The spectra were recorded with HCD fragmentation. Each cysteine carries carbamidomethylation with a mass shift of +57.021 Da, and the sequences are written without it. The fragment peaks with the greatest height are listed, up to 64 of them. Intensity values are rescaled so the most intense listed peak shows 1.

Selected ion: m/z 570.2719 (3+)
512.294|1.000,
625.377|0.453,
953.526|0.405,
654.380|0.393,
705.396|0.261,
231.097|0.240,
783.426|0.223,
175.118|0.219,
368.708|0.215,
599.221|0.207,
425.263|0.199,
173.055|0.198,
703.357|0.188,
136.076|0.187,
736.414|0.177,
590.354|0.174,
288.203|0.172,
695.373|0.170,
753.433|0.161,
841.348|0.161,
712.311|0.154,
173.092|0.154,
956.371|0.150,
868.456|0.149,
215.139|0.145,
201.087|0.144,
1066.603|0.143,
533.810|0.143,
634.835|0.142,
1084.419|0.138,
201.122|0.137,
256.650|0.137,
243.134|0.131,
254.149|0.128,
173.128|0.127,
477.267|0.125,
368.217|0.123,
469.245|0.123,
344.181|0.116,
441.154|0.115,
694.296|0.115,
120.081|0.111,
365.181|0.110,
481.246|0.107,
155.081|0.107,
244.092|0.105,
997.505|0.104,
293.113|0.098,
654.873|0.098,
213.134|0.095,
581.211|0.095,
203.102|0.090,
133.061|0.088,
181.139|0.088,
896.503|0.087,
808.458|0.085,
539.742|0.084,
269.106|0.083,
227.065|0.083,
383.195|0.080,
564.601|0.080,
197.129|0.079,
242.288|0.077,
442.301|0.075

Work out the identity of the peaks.
175.118 -> y1 +R, 288.203 -> y2 +L, 425.263 -> y3 +H, 213.134 -> y3^2, 512.294 -> y4 +S, 256.650 -> y4^2, 625.377 -> y5 +L, 753.433 -> y6 +Q, 868.456 -> y7 +D, 997.505 -> y8 +E, 634.835 -> y11^2 +GTL, 703.357 -> y12^2 +H, 469.245 -> y12^3, 173.055 -> b1 +[Carbamyl]-E, 441.154 -> b3 +MH, 599.221 -> b5 +GT, 712.311 -> b6 +L, 841.348 -> b7 +E, 956.371 -> b8 +D, 1084.419 -> b9 +Q, 736.414 -> y6-NH3, 368.217 -> y6-H2O^2, 368.708 -> y6-NH3^2, 581.211 -> b5-H2O, 694.296 -> b6-H2O, 564.601 -> p-NH3^3, 173.128 -> internal LS-CO, 197.129 -> internal TL-H2O, 201.122 -> internal LS, 215.139 -> internal TL, 243.134 -> internal LE, 244.092 -> internal DQ, 269.106 -> internal MH, 344.181 -> internal TLE

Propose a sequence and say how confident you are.
[Carbamyl]-EMHGTLEDQLSHLR
Conf.: 99%